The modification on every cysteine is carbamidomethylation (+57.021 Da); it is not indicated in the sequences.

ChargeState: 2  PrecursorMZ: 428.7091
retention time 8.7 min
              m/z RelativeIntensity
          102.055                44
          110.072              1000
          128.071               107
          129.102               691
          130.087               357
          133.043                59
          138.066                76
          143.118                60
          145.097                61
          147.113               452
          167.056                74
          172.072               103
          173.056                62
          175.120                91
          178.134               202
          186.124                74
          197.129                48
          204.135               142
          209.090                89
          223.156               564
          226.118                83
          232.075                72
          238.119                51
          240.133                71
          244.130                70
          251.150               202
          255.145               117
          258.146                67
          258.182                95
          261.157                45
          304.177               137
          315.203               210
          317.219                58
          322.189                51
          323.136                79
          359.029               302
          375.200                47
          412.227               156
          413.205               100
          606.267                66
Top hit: HIACNNK (prob. 99%)
Molecular formula: C34H57N13O11S
Theoretical neutral mass: 855.4021 Da
Error: +1.8 ppm
Precursor neutral mass: 855.404 Da
Stretches of unproven order: H1-I2
Peak identities: immonium H at 110.072, y1-H2O at 129.102, a2 at 223.156, y1 at 147.113, y1-NH3 at 130.087, b2 at 251.150, b3-H2O at 304.177, internal AC at 232.075, y2-NH3 at 244.130, y5 at 606.267, immonium C(cam) at 133.043, b3 at 322.189, y3 at 375.200, y2 at 261.157

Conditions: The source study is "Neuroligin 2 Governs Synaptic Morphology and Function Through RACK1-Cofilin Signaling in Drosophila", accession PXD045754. The biological source of the sample is Drosophila melanogaster. Sample details: extract: affinity pull-down. Digest: trypsin. Tandem mass spectra were obtained on Q Exactive by means of HCD fragmentation.